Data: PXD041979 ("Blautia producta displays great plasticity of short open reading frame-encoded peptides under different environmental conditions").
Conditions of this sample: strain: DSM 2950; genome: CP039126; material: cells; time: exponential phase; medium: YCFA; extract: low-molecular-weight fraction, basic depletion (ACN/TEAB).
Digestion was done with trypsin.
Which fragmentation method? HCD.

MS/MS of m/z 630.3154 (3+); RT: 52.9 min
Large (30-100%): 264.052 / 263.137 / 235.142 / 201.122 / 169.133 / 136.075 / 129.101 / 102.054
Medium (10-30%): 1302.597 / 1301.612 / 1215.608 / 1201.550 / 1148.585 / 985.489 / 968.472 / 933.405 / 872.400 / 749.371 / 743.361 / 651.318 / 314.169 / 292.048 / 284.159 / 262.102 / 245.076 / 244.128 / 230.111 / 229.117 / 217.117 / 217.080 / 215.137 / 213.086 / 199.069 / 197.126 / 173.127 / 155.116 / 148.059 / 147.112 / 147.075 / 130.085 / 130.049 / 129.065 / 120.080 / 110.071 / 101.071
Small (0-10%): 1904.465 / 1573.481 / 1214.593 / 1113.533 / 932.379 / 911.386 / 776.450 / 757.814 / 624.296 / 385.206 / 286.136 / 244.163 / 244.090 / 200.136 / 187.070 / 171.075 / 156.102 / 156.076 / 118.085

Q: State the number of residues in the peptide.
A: Length: 17 residues.

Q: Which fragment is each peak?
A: y1 +K at 147.112; y7 at 743.361; y8 +E at 872.400; y9 +L at 985.489; y10 +Q at 1113.533; y11 +T at 1214.593; y12 +S at 1301.612; y12^2 at 651.318; y14^2 +PV at 749.371; b2 +VY at 263.137; y1-18 at 129.101; y1-17 at 130.085; y9-17 at 968.472; a2 at 235.142; p-18^3 at 624.296; int(PVS) at 284.159; int(PVST) at 385.206; imm Q at 101.071; imm E at 102.054; imm H at 110.071; imm Y at 136.075

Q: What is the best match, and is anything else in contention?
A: VYEPVSTQLEESAHATK (confidence 99%)

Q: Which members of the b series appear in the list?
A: b2.

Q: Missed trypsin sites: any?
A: No, none.

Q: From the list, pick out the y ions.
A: y1, y7, y8, y9, y10, y11, y12 and y14.

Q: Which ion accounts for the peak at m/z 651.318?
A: Ion: y12^2. m/z: 651.318. Corresponds to the last 12 residues (STQLEESAHATK), charge 2+.